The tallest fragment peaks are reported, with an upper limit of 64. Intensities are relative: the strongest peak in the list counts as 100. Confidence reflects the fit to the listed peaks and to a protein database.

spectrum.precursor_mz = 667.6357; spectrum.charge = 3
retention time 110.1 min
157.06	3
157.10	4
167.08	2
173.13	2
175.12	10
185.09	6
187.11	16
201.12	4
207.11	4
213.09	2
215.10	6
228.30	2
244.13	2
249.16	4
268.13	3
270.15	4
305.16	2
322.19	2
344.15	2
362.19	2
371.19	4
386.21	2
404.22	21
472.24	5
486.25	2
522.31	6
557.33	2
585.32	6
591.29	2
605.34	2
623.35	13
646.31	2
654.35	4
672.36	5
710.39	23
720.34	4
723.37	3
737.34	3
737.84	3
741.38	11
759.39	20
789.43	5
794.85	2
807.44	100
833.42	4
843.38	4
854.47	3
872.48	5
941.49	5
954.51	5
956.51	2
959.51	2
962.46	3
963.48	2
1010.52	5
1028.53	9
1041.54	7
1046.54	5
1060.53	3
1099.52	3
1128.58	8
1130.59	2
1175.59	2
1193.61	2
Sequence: DVTPDWGMHELEAVMDR
Probability correct: 90%
Formula: C85H129N23O29S2; Error: +4.2 ppm; Intensity explained: 14%; Protein's organism: Bombyx mori; Precursor neutral mass: 1999.885 Da
Fragment assignments: y1 (175.12) | a2 (187.11) | b2 (215.10) | y5 (591.29) | y12++ (737.34) | y12++ iso1 (737.84) | y13++ (794.85) | y7 (833.42) | y14++ (843.38) | y8 (962.46) | y9 (1099.52)
Probably mixed in: KDDLLSSISSFPSTSLFR, charge 3, m/z 667.35; its peaks: b2 (244.13) | y2 (322.19) | b4 (472.24) | y4 (522.31) | b5 (585.32) | y5 (623.35) | b6 (672.36) | y6 (710.39) | b7 (759.39) | y7 (807.44) | b8 (872.48) | y8 (954.51) | b9 (959.51) | y9 (1041.54) | b10 (1046.54) | y10 (1128.58) | b11 (1193.61)

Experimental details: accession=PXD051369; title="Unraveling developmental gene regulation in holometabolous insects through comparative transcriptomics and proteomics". The origin of the sample is Bombyx mori. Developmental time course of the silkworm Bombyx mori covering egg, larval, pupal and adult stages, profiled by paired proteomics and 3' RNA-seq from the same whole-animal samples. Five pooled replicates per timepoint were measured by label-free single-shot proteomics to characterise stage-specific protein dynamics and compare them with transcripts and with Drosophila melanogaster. Sample conditions: material: whole animal; time: pupa, day 3 post-pupation; stage: pupa. The peptides result from digestion with trypsin. Fragmentation: HCD; instrument: Orbitrap Exploris 480.